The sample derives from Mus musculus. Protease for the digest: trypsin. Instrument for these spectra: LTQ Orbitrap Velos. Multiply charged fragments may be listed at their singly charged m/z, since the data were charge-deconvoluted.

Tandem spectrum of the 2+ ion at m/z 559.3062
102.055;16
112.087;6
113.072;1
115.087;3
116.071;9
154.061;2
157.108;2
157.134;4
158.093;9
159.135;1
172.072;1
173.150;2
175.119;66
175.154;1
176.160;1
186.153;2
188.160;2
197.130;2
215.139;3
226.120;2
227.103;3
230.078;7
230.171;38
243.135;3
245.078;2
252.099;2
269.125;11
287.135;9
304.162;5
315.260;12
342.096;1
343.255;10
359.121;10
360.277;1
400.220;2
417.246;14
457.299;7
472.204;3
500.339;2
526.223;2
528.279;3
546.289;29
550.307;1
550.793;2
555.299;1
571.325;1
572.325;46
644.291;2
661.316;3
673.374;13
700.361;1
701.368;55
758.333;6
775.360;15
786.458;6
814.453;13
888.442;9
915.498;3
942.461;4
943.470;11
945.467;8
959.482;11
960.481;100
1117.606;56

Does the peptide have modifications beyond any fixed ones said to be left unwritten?
Yes, record a TMT 6/10/11-plex tag on the N-terminus.

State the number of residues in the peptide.
A total of 7 residues.

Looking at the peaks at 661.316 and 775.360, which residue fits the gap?
Difference 114.044, in line with asparagine (N) (residue mass 114.043).

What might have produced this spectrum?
{"(+229.16)-INDEIER": "secure"}

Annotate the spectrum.
y1 (175.119), precursor (1117.606), b4 (701.368), b3 (572.325), whole tag (230.171), y4 (546.289), imm(E) (102.055), y6 (775.360), y3 (417.246), b5 (814.453), a4 (673.374), a1 (315.260), int. NDE (359.121), b1 (343.255), y1-NH3 (158.093), y2-NH3 (287.135), b2 (457.299), int. ND (230.078), imm(R-NH3) (112.087), a5 (786.458), y6-NH3 (758.333), y2 (304.162), y5 (661.316), int. NDEI (472.204), int. EI (243.135), int. EI-CO (215.139), y4-H2O (528.279), y3-NH3 (400.220), y5-NH3 (644.291), int. DE (245.078), y1-H2O (157.108), precursor-NH3(2+) (550.793), precursor-H2O(2+) (550.307), b3-NH3 (555.299)

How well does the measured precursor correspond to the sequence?
We calculate m/z 559.3062, so the error is 0.0 ppm.